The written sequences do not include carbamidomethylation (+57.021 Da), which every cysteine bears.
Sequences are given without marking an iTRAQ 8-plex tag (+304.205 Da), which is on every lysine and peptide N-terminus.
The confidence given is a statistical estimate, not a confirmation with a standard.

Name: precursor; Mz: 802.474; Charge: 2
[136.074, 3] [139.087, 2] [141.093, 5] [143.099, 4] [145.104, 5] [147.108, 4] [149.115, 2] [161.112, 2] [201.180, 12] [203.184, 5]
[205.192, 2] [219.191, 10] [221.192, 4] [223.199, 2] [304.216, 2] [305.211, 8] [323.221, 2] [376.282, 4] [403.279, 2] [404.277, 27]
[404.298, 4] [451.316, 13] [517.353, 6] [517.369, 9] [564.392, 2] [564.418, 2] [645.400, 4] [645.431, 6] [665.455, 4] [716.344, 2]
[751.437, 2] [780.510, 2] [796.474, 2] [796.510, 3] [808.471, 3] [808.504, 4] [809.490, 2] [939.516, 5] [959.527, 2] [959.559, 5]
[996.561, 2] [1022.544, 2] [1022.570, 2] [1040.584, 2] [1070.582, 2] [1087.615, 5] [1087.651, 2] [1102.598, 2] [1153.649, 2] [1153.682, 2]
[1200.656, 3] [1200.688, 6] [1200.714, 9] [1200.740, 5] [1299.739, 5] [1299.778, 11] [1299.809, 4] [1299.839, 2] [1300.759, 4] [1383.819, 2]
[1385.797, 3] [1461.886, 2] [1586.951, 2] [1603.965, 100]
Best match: VIQYMTLK, probability 0.99
Mods: only the fixed ones | Elemental formula: C60[13C]14H126N16[15N]2O18S | Share of listed intensity explained: 57% | Bonds covered: 7 of 7 | Residues the ladder does not order: none
Marked peaks:
m/z 136.074: imm. Y
m/z 305.211: intact tag
m/z 376.282: a1
m/z 404.277: b1
m/z 451.316: y1
m/z 517.369: b2
m/z 564.392: y2
m/z 645.431: b3
m/z 665.455: y3
m/z 808.471: b4
m/z 939.516: b5
m/z 959.559: y5
m/z 1022.570: b6-H2O
m/z 1040.584: b6
m/z 1070.582: y6-NH3
m/z 1087.615: y6
m/z 1153.649: b7
m/z 1200.688: y7
m/z 1603.965: precursor

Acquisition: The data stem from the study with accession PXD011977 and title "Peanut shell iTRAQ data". Source organism: Arachis hypogaea. Sample conditions: run type: fraction series; material: shell; extract: high-pH reversed-phase peptide fraction; itraq channels: mixed treatment conditions. Enzyme used for proteolysis: trypsin. The instrument used was TripleTOF 5600.